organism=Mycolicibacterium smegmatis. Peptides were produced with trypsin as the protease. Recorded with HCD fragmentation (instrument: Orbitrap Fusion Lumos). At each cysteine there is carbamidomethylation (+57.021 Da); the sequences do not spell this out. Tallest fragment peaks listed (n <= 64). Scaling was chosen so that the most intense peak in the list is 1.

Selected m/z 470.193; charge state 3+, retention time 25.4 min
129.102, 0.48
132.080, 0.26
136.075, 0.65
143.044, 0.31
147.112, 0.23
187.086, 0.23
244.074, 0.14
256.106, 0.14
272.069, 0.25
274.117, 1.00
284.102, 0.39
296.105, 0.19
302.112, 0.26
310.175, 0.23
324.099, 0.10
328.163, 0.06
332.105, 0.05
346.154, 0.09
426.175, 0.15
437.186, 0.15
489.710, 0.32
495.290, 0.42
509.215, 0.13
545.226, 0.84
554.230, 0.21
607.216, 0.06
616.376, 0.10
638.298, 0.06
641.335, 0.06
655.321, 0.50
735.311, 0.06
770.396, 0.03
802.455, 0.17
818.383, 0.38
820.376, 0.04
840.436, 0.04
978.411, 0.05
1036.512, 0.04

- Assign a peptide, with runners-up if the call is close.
  DWECYCGKYK [99%]

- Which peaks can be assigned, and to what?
  y1-18 at 129.10 | Y immonium at 136.08 | y1 at 147.11 | a2 at 274.12 | b2-18 at 284.10 | internal-CY-28 at 296.11 | b2 at 302.11 | y2 at 310.18 | internal-CY at 324.10 | y5(2+) at 328.16 | internal-CGK at 346.15 | y7(2+) at 489.71 | y4 at 495.29 | internal-YCGK at 509.22 | y8-18(2+) at 545.23 | y8(2+) at 554.23 | y5-17 at 638.30 | y5 at 655.32 | y6 at 818.38 | y7 at 978.41